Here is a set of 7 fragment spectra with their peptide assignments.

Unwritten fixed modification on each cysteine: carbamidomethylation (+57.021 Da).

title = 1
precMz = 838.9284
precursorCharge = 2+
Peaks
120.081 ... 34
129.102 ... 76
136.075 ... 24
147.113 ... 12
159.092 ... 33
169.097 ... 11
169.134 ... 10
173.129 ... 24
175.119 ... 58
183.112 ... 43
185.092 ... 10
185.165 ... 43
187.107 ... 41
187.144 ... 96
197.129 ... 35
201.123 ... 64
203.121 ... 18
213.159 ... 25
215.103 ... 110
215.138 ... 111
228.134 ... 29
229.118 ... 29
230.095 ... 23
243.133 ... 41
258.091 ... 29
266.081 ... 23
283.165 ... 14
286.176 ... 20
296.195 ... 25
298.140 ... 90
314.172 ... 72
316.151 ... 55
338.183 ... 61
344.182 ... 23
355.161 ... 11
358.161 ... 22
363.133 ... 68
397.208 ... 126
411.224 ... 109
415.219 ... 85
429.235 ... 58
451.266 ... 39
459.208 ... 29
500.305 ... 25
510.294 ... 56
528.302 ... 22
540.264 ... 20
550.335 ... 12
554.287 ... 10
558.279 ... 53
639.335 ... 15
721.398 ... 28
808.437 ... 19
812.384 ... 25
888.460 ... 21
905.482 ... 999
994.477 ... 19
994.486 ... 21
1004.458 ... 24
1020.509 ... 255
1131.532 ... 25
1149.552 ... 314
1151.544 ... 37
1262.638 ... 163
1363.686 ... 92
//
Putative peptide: VDVTLEDPSGNVIYR - secure
Mods: none
Monoisotopic mass: 1675.8417 Da
Precursor error: +0.3 ppm
Species: Nematostella vectensis
Measured neutral mass: 1675.842 Da
Order taken from the database: V1-D2, G10-N11
Peak identities:
905.482  y8
1149.552  y10
1020.509  y9
1262.638  y11
397.208  b4-H2O
215.138  internal TL
215.103  b2
187.144  internal TL-CO
1363.686  y12
298.140  internal DVT-H2O
415.219  b4
314.172  b3
201.123  internal VT
338.183  y2
175.119  y1
429.235  internal DVTL
510.294  b5-H2O
316.151  internal DVT
185.165  internal VI-CO
183.112  internal VT-H2O
187.107  a2
243.133  internal LE
451.266  y3
197.129  internal TL-H2O
459.208  internal TLED
721.398  y6
213.159  internal VI
500.305  a5
136.075  imm(Y)
173.129  internal VT-CO
344.182  internal TLE
528.302  b5
358.161  internal LED
888.460  y8-NH3
286.176  a3
808.437  y7
639.335  b6-H2O
550.335  y4
185.092  internal PS

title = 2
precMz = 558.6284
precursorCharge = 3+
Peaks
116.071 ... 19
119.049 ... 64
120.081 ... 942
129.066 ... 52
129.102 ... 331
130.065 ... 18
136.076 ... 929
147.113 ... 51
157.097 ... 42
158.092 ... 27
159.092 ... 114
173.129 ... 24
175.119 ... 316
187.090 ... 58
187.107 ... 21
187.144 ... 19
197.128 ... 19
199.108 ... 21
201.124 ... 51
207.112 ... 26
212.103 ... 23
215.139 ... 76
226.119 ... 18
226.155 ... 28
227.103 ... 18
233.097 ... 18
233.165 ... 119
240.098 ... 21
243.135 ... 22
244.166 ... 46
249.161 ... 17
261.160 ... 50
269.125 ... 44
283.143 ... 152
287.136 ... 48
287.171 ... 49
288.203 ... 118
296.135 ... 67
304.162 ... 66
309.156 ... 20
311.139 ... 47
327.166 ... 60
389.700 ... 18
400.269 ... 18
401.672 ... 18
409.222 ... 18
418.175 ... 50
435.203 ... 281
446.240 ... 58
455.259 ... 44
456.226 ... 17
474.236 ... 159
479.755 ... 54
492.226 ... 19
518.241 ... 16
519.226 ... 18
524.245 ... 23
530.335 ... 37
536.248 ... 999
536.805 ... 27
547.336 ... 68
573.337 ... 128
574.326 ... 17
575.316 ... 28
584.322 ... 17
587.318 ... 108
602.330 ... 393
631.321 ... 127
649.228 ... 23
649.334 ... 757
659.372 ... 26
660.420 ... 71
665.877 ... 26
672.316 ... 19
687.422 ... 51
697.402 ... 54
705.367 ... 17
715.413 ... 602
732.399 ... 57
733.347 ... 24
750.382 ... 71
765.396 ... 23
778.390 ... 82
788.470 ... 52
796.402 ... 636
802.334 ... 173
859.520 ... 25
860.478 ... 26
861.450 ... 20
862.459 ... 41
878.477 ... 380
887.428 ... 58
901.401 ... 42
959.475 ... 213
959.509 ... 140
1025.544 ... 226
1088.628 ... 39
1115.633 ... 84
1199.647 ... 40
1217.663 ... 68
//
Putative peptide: KPGTAFIYFLTMER - secure
Mods: none
Monoisotopic mass: 1672.8647 Da
Precursor error: -0.8 ppm
Species: Nematostella vectensis
Measured neutral mass: 1672.863 Da
Order taken from the database: K1-P2, G3-A5
Peak identities:
536.248  y4
120.081  imm(F)
136.076  imm(Y)
649.334  y5
796.402  y6
715.413  b7
602.330  b6
878.477  b8
175.119  y1
435.203  y3
1025.544  b9
474.236  internal PGTAF
283.143  internal YF-CO
631.321  y5-H2O
233.165  internal FI-CO
587.318  internal PGTAFI
778.390  y6-H2O
215.139  internal LT
750.382  b13++
304.162  y2
327.166  internal PGTA
697.402  b7-H2O
687.422  a7
418.175  y3-NH3
261.160  internal FI
287.136  y2-NH3
311.139  internal YF
455.259  b5
226.155  b2
158.092  y1-NH3
861.450  b8-NH3
187.144  internal LT-CO
197.128  internal LT-H2O
389.700  y6-H2O++
233.097  internal TM
519.226  y4-NH3
584.322  b6-H2O
518.241  y4-H2O

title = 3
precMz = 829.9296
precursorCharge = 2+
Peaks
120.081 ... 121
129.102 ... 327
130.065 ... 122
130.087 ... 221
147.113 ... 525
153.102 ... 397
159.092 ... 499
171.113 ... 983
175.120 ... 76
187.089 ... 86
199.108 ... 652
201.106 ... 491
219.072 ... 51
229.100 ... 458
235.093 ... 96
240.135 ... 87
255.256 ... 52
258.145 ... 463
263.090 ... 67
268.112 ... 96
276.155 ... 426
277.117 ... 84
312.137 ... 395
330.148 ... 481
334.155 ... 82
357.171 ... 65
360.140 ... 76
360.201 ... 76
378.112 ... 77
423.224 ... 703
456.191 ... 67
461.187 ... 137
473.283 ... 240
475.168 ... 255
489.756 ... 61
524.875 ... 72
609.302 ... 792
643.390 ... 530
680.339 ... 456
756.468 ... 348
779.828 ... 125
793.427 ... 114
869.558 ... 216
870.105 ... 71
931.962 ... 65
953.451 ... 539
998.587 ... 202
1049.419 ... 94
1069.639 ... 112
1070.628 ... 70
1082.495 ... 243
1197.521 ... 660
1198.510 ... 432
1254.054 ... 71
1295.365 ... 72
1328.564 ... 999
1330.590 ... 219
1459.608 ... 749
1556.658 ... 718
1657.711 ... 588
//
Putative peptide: GMGTNEAELIGILANR - probable
Mods: none
Monoisotopic mass: 1657.8458 Da
Precursor error: -0.7 ppm
Species: Nematostella vectensis
Measured neutral mass: 1657.845 Da
Order taken from the database: G1-N5, A7-E8, G11-I12, A14-N15
Peak identities:
643.390  y6
756.468  y7
473.283  y4
869.558  y8
461.187  b5
1069.639  y10
360.201  y3
175.120  y1

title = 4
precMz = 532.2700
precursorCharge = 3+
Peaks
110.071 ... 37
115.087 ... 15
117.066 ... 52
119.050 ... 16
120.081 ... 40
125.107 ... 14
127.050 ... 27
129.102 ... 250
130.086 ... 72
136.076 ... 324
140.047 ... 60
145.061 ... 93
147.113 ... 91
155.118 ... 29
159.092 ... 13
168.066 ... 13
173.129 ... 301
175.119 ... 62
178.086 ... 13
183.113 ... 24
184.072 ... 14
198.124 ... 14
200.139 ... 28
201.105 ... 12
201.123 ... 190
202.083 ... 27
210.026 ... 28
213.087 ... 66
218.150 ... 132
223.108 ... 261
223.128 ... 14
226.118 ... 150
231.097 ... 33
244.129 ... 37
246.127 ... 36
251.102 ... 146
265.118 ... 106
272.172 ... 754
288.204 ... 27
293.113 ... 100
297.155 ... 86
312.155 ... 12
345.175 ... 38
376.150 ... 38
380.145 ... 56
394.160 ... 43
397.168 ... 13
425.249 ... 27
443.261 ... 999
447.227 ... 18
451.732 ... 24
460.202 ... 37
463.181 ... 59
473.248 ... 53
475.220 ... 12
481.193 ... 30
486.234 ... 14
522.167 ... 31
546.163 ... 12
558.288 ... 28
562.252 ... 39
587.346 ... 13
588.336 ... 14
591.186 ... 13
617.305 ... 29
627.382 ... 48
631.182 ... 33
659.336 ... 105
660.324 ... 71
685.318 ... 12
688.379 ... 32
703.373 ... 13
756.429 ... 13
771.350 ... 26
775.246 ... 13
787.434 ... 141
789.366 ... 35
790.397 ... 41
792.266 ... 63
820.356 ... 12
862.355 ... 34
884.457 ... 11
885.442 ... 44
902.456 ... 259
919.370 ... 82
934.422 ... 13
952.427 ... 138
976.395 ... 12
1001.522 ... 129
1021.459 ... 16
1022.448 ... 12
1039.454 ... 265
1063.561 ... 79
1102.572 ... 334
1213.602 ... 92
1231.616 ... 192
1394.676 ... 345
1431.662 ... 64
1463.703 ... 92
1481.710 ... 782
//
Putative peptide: ISYETVDKTDPQAK - secure
Mods: none
Monoisotopic mass: 1593.7886 Da
Precursor error: -0.3 ppm
Species: Nematostella vectensis
Measured neutral mass: 1593.788 Da
Order taken from the database: P11-Q12
Peak identities:
443.261  y4
1481.710  y13
1394.676  y12
1102.572  y10
136.076  imm(Y)
173.129  a2
223.108  internal SY-CO
902.456  y8
129.102  y1-H2O
1231.616  y11
201.123  b2
226.118  internal PQ
251.102  internal SY
787.434  y7
218.150  y2
1001.522  y9
265.118  internal YE-CO
659.336  y6
293.113  internal YE
1463.703  y13-H2O
1213.602  y11-H2O
147.113  y1
297.155  internal PQA
130.086  y1-NH3
213.087  internal DP
1431.662  b13-NH3
380.145  internal SYE
394.160  internal YET
345.175  internal DKT
376.150  internal YET-H2O
244.129  internal DK
460.202  internal DKTD
231.097  internal ET
481.193  internal SYET
558.288  y5
200.139  y2-H2O
425.249  y4-H2O
451.732  y8++
183.113  b2-H2O
198.124  internal PQ-CO
475.220  b4-H2O

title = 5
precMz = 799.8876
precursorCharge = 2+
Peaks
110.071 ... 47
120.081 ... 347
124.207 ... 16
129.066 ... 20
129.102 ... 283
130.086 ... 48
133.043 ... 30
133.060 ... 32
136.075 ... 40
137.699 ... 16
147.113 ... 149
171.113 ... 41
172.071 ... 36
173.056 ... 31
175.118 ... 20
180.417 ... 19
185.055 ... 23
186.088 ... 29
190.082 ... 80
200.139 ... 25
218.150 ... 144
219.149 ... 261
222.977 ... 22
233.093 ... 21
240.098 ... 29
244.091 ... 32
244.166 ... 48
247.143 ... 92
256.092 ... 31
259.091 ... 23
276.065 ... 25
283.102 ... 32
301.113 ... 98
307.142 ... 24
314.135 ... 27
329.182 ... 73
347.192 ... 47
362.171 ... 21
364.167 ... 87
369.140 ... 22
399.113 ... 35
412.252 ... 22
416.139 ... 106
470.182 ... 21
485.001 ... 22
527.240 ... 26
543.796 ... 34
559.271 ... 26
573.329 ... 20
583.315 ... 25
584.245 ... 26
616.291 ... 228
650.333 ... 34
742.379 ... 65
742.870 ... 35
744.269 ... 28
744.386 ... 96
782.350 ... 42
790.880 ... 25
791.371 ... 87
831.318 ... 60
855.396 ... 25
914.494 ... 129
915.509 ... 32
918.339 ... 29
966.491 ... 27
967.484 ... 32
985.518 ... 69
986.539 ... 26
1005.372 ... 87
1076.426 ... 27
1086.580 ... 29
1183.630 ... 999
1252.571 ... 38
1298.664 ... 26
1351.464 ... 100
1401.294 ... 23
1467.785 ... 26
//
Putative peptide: DGQDPTAGLKGPDEAK - secure
Mods: none
Monoisotopic mass: 1597.7584 Da
Precursor error: +1.4 ppm
Species: Nematostella vectensis
Measured neutral mass: 1597.761 Da
Order taken from the database: G8-L9, P12-D13
Peak identities:
1183.630  y12
129.102  y1-H2O
616.291  y6
147.113  y1
218.150  y2
914.494  y9
416.139  b4
301.113  b3
744.386  y7
791.371  precursor-NH3++
329.182  y3-H2O
985.518  y10
742.379  y15++
130.086  y1-NH3
347.192  y3
171.113  internal GL
1252.571  b13
399.113  b4-NH3
543.796  y11++
283.102  b3-H2O
244.091  internal QD
173.056  b2
1086.580  y11
186.088  internal GQ
314.135  internal DPT
1298.664  y13
559.271  y5
583.315  y12-H2O++
790.880  precursor-H2O++
200.139  y2-H2O
855.396  b9
129.066  internal AG

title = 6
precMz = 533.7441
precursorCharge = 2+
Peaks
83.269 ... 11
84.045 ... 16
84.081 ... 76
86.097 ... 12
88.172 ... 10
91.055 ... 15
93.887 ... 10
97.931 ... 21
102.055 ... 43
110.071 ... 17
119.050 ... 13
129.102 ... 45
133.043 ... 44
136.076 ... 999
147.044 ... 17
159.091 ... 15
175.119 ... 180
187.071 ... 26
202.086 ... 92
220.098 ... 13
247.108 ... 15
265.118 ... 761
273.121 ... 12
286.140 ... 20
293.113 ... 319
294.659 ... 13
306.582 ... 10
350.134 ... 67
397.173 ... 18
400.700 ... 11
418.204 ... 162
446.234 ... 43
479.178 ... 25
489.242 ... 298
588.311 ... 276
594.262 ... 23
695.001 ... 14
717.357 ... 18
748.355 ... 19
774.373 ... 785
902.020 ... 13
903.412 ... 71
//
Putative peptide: YEGEVAGADR - secure
Mods: none
Monoisotopic mass: 1065.4727 Da
Precursor error: +0.9 ppm
Species: Nematostella vectensis
Measured neutral mass: 1065.474 Da
Order taken from the database: G7-D9
Peak identities:
136.076  imm(Y)
774.373  y8
265.118  a2
293.113  b2
489.242  y5
588.311  y6
175.119  y1
418.204  y4
903.412  y9
350.134  b3
102.055  imm(E)
187.071  internal EG
479.178  b4
286.140  internal GEV
717.357  y7
84.045  imm(E-H2O)
294.659  y6++
273.121  y2-NH3

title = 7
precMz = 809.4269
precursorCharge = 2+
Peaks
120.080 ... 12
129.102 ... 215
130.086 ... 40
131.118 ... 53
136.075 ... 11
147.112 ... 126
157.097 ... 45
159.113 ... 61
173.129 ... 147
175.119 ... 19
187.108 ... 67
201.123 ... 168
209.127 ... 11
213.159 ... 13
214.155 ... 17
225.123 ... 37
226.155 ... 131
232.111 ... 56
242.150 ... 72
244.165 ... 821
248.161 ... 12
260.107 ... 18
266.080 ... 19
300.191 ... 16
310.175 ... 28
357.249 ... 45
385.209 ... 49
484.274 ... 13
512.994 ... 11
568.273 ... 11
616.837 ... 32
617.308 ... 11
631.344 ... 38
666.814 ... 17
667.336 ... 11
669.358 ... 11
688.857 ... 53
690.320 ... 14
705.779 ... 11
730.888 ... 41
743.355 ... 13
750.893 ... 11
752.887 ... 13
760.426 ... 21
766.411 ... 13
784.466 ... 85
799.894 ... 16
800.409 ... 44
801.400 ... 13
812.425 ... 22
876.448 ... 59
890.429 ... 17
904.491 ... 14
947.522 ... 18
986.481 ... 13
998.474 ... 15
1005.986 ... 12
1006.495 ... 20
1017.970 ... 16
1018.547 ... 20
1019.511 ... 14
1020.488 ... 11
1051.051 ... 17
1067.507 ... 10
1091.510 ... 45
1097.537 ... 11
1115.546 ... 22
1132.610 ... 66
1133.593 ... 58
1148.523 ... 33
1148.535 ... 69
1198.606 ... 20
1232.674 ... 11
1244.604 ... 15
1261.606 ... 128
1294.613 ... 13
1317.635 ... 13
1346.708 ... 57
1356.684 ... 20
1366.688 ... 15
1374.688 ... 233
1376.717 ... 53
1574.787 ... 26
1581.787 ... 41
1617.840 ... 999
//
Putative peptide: LQDNGSKFEEIIPK - secure
Mods: none
Monoisotopic mass: 1616.8410 Da
Precursor error: -1.1 ppm
Species: Nematostella vectensis
Measured neutral mass: 1616.839 Da
Order taken from the database: N4-F8
Peak identities:
1617.840  precursor
244.165  y2
1374.688  b12
129.102  y1-H2O
226.155  y2-H2O
1261.606  b11
147.112  y1
242.150  b2
1376.717  y12
688.857  y12++
357.249  y3
130.086  y1-NH3
631.344  y11++
225.123  b2-NH3
1148.523  b10
1356.684  b12-H2O
214.155  a2
890.429  b8
752.887  y13++
120.080  imm(F)

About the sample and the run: Source organism: Nematostella vectensis. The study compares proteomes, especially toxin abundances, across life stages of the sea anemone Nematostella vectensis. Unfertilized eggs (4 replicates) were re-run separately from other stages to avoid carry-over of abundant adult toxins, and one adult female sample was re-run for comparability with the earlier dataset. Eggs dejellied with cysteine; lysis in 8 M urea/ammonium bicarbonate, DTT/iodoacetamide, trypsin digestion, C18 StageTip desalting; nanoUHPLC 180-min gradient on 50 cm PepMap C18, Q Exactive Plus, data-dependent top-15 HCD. The protein sample was treated with trypsin for digestion. Note that fragments of known charge are reported as if singly charged.